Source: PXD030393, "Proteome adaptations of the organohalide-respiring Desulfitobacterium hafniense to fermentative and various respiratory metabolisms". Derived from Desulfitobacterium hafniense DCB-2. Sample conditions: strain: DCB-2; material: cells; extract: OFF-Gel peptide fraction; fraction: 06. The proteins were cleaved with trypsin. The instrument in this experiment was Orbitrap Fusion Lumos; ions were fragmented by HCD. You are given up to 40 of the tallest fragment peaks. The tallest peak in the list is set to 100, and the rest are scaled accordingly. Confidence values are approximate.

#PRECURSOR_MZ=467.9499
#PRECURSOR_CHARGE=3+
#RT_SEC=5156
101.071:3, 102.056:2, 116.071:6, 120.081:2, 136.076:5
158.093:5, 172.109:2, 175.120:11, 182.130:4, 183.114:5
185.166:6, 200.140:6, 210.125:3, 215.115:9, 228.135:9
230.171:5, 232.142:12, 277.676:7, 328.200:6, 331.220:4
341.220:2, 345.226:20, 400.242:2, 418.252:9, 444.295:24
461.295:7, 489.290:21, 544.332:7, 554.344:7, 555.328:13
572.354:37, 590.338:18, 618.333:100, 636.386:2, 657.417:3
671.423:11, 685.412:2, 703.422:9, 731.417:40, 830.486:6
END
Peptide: (tmt)-TSAELVQVIGR (99%)
Formula: C58[13C]4H109N16[15N]O19; Intensity explained: 87%; Cleavages seen: 10 of 10; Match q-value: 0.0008; Source protein: CRM domain-containing protein (Dhaf_4333, B8FUR8); Protein positions: 69-79; Precursor neutral mass: 1400.828 Da; Order not shown by the fragments: none
Peak identities: 618.33: b4, 731.42: b5, 572.35: y5, 444.30: y4, 489.29: b3, 345.23: y3, 590.34: a4, 555.33: y5-NH3, 232.14: y2, 175.12: y1, 671.42: y6, 228.14: VQ internal, 418.25: b2, 703.42: a5, 215.12: y2-NH3, 461.30: a3, 830.49: b6, 328.20: y3-NH3, 200.14: VQ-CO internal, 230.17: whole tag, 158.09: y1-NH3, 331.22: b1, 101.07: Q immonium, 102.06: E immonium, 400.24: b2-H2O, 341.22: LVQ internal